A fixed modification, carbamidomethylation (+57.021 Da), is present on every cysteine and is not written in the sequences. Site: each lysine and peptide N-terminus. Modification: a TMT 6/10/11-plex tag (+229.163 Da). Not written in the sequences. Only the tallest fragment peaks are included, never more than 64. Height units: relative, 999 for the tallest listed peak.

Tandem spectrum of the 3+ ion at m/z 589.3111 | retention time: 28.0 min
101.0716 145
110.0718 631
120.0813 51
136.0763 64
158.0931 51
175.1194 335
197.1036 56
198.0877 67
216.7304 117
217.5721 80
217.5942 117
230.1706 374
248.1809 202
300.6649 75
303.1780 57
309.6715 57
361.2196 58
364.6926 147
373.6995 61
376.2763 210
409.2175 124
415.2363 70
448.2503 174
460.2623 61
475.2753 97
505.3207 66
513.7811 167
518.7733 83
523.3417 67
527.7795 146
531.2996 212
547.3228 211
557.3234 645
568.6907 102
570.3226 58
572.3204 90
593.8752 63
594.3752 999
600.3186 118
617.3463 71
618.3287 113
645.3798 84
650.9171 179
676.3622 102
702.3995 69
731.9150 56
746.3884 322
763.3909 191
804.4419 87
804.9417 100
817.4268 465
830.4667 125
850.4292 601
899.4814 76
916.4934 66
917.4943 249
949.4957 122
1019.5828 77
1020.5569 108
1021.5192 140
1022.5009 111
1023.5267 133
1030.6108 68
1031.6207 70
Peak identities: 175.1194: y1 +R | 361.2196: y3 +SV | 448.2503: y4 +S | 547.3228: y5 +V | 676.3622: y6 +E | 763.3909: y7 +S | 850.4292: y8 +S | 949.4957: y9 +V | 460.2623: b2 +ET | 531.2996: b3 +A | 618.3287: b4 +S | 746.3884: b5 +Q | 817.4268: b6 +A | 916.4934: b7 +V | 158.0931: y1-NH3 | 600.3186: b4-H2O | 101.0716: immonium Q | 230.1706: tag ion
Rank 1: ETASQAVSSEVSSVR - 99%
Mods: only the fixed ones | Elemental formula: C69[13C]4H125N20[15N]O29 | Calculated mass: 1764.9057 Da | Bond coverage: 12 of 14 | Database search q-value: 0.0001 | From protein: Protein phosphatase 4, regulatory subunit 2 (Ppp4r2, D4A8H5) | Order not fixed by the main ion series: E1-T2, S13-V14

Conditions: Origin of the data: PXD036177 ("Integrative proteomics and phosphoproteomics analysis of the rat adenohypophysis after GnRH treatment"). Sample species: Rattus norvegicus. The sample: material: adenohypophysis; multiplexed conditions: negative control and GnRH (gonadorelin) treated. Proteolysis was carried out with trypsin. The spectra come from Q Exactive HF, and fragmentation was by HCD.